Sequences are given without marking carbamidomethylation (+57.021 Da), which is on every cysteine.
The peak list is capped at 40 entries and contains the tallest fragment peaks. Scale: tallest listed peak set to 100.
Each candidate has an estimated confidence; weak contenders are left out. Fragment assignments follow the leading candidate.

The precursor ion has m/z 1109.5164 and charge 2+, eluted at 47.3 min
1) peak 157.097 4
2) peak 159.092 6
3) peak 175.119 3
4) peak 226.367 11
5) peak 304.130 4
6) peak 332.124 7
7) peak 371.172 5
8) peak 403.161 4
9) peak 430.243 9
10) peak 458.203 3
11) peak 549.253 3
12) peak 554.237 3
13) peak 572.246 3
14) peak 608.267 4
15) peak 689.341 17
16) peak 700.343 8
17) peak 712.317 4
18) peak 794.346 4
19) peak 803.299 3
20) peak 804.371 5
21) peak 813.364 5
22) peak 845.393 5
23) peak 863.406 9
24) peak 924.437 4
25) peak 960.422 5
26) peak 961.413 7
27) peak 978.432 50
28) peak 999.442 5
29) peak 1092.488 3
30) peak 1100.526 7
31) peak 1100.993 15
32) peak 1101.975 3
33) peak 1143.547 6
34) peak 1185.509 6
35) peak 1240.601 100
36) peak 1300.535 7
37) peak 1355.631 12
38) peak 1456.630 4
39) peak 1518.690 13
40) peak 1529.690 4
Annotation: y1 (175.119), y4 (430.243), y7 (689.341), y8 (804.371), y11 (1143.547), y12 (1240.601), y13 (1355.631), y14 (1518.690), y17(2+) (924.437), b3 (371.172), b4 (458.203), b5 (572.246), b6 (700.343), b7 (863.406), b8 (978.432), b13 (1529.690), b5-H2O (554.237), b7-H2O (845.393), b8-H2O (960.422), b8-NH3 (961.413), a2 (157.097), W immonium (159.092)
Candidate peptides:
1. SPWSNKYDPPLEDGAMPSAR	99%
Chemical formula: C97H144N26O32S | Explained intensity: 74% | Cleavages seen: 11 of 19 | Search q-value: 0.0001 | From protein: F-actin-capping protein subunit beta (CAPZB, P47756) | Location: 73-92 | Species: Homo sapiens

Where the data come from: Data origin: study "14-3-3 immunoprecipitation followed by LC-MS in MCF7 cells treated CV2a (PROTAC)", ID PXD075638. The sample comes from Homo sapiens. Sample details: strain: MCF7; material: cells; extract: pan-14-3-3 immunoprecipitation. The proteins were cleaved with trypsin. Instrument: Orbitrap Exploris 480; fragmentation: HCD.